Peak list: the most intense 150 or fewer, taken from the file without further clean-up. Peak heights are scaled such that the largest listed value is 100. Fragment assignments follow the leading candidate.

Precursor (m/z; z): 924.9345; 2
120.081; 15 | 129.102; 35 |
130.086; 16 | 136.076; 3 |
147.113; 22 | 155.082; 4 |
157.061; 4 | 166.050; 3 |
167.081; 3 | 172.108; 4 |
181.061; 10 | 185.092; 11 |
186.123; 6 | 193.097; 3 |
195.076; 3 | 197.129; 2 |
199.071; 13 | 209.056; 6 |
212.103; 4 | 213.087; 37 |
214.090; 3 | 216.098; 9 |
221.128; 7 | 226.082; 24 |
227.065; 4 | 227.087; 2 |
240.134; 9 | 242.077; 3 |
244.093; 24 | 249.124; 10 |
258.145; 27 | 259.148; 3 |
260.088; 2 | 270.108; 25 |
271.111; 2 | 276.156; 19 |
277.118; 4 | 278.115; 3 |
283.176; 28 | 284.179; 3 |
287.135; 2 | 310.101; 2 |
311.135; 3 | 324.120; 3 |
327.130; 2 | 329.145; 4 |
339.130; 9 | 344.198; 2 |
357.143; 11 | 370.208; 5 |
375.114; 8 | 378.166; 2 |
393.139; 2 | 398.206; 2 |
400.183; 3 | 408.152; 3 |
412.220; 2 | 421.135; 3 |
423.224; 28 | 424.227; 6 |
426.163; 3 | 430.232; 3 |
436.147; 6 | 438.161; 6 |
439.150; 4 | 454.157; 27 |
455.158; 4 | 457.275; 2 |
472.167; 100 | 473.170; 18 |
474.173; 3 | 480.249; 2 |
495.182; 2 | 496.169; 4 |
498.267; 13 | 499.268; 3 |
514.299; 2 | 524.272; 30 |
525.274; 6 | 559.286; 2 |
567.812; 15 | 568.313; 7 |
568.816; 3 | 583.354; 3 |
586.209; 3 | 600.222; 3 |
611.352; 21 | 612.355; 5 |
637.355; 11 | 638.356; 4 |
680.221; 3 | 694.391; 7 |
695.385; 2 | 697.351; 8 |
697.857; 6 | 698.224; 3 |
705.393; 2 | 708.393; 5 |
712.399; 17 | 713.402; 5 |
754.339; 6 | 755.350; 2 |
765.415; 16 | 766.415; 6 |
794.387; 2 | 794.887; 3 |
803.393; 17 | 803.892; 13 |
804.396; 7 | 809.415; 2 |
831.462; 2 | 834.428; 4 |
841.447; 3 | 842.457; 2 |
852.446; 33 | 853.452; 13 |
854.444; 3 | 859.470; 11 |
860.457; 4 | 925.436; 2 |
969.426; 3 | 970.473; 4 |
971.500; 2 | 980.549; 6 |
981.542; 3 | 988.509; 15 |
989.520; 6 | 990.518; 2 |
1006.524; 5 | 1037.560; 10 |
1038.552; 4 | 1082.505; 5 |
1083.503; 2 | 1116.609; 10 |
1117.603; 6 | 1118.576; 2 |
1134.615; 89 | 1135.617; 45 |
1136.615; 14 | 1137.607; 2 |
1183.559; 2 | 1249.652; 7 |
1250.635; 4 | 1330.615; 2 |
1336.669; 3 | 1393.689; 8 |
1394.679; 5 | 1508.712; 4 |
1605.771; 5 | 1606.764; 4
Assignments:
  147.113 y_1
  276.156 y_2
  423.224 y_3
  524.272 y_4
  637.355 y_5
  708.393 y_6
  765.415 y_7
  852.446 y_8
  980.549 y_9
  1037.560 y_10
  1134.615 y_11
  567.812 y_11^2
  1249.652 y_12
  1336.669 y_13
  1393.689 y_14
  697.351 y_14^2
  1508.712 y_15
  1605.771 y_16
  803.393 y_16^2
  244.093 b_2
  600.222 b_6
  129.102 y_1-H2O
  130.086 y_1-NH3
  258.145 y_2-H2O
  834.428 y_8-H2O
  1116.609 y_11-H2O
  794.387 y_16-H2O^2
  226.082 b_2-H2O
  227.065 b_2-NH3
  324.120 b_3-NH3
  438.161 b_4-H2O
  439.150 b_4-NH3
  495.182 b_5-H2O
  496.169 b_5-NH3
  698.224 b_7-NH3
  216.098 a_2
  155.082 int PG
  185.092 int PD-CO
  186.123 int GK
  212.103 int NP
  213.087 int PD
  221.128 int TF-CO
  242.077 int DGS-H2O
  249.124 int TF
  260.088 int DGS
  270.108 int PDG
  277.118 int FE
  283.176 int PGK
  327.130 int NPD
  357.143 int PDGS
  370.208 int PGKS
  375.114 int DGSD
  378.166 int TFE
  398.206 int DPGK
  472.167 int PDGSD
  498.267 int PGKSGA
  120.081 imm F
  214.090 int PD+i
  227.087 b_2-H2O+i
  259.148 y_2-H2O+i
  271.111 int PDG+i
  284.179 int PGK+i
  424.227 y_3+i
  473.170 int PDGSD+i
  474.173 int PDGSD+2i
  499.268 int PGKSGA+i
  525.274 y_4+i
  568.313 y_11^2+i
  568.816 y_11^2+2i
  638.356 y_5+i
  697.857 y_14^2+i
  766.415 y_7+i
  794.887 y_16-H2O^2+i
  803.892 y_16^2+i
  804.396 y_16^2+2i
  853.452 y_8+i
  1117.603 y_11-H2O+i
  1135.617 y_11+i
  1136.615 y_11+2i
  1606.764 y_16+i
Suggested sequence: ENPDGSDPGKSGALTFEK
ID confidence: very high
Not ruled out: n/a
Precursor mass error: +0.4 ppm
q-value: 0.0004
Termini: one end was not made by the enzyme

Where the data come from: Conditions of this sample: material: conidial surface peptides (trypsin shaving); medium: potato dextrose agar. The digest was prepared with trypsin. The measurements were made on Q Exactive HF.